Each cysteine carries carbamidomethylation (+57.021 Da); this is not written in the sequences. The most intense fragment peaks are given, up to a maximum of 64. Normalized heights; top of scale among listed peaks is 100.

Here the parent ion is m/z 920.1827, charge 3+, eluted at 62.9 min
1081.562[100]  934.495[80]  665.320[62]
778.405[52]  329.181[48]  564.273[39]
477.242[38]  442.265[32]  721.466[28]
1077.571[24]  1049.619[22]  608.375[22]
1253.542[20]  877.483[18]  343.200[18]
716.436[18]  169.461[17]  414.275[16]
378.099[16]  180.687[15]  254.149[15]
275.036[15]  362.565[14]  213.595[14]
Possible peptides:
- IASAVPIIANVIVTDSIFGVLTSSTGGR | strong, 90%
Chemical formula: C123H208N32O39; Mass error: -0.5 ppm; Intensity explained: 71%; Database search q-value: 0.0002; Measured neutral mass: 2757.526 Da
Fragment matches:
b3-H2O: 254.149
int. ASAV: 329.181
b4: 343.200
b5: 442.265
y5: 477.242
y6: 564.273
int. PIIANV: 608.375
y7: 665.320
y8: 778.405
y9: 877.483
y10: 934.495
y11: 1081.562

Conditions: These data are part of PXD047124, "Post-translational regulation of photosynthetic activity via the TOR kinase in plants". The sample comes from Nicotiana benthamiana. Sample conditions: material: leaf; treatment: biotin labelling; extract: streptavidin enrichment of biotinylated proteins. Protease used: trypsin. Spectra from Q Exactive, fragmentation method HCD.